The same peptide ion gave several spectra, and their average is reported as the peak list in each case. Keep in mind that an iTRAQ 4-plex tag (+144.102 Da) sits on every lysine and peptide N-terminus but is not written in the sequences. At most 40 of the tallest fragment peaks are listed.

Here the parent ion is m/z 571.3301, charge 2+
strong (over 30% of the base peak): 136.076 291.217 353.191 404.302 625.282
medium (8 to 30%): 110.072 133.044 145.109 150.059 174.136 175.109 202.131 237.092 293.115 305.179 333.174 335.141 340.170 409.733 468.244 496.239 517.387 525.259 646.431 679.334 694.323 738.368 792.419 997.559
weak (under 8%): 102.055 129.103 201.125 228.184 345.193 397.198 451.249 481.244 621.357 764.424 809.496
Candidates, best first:
1) GMYEIIK | almost certain
Modified residues: only the fixed ones | Chemical formula: C47[13C]6H88N10[15N]2O13S | Matched intensity: 61% | Order not shown by the fragments: none
Fragment matches: 291.217 -> y1+ | 404.302 -> y2+ | 517.387 -> y3+ | 646.431 -> y4+ | 809.496 -> y5+ | 202.131 -> b1+ | 333.174 -> b2+ | 496.239 -> b3+ | 625.282 -> b4+ | 738.368 -> b5+ | 174.136 -> a1+ | 305.179 -> a2+ | 468.244 -> a3+ | 293.115 -> YE internal | 102.055 -> immonium E | 136.076 -> immonium Y | 145.109 -> tag ion

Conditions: Origin (species): Plasmodium falciparum. MS/MS fragmentation: HCD.